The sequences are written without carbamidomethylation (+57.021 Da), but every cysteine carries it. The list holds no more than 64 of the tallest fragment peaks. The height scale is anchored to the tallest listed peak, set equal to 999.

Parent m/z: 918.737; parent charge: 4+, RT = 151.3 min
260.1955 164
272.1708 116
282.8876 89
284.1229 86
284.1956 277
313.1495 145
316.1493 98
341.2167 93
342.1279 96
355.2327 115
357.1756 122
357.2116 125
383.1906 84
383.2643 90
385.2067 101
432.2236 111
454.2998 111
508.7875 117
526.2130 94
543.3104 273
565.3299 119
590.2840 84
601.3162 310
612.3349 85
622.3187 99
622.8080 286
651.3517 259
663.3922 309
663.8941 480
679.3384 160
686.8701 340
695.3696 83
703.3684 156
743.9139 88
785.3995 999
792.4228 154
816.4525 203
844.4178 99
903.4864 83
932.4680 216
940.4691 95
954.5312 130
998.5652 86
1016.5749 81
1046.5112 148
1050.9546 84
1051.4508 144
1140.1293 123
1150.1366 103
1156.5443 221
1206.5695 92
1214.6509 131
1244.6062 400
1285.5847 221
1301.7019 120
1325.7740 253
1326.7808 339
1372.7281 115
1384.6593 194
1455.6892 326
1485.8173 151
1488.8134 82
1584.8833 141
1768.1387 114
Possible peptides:
- LMAHHLISILGDALVTKPLGDTMPTNFPSPEDLK: 90%
Molecular formula: C165H267N41O49S2
Cleavages seen: 16 of 33
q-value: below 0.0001
Protein's organism: Sparus aurata
Precursor neutral mass: 3670.919 Da
Fragment matches:
260.1955	y2
284.1956	internal ILG
313.1495	internal PTN
342.1279	internal PED
357.1756	internal LGDA
357.2116	y3-H2O
383.1906	internal PLGD
508.7875	b9++
526.2130	internal PSPED
565.3299	b10++
590.2840	b5
601.3162	y5
622.8080	y11++
651.3517	b12++
686.8701	b13++
703.3684	b6
785.3995	y7
816.4525	b7
903.4864	b8
932.4680	y8
1016.5749	b9
1046.5112	y9
1140.1293	b22-H2O++
1214.6509	b23++
1244.6062	y11
1301.7019	b12
1372.7281	b13
1485.8173	b14
1584.8833	b15

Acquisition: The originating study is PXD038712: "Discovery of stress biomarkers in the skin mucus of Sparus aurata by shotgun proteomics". This sample is of Sparus aurata origin. Digested with trypsin. Instrument: Q Exactive.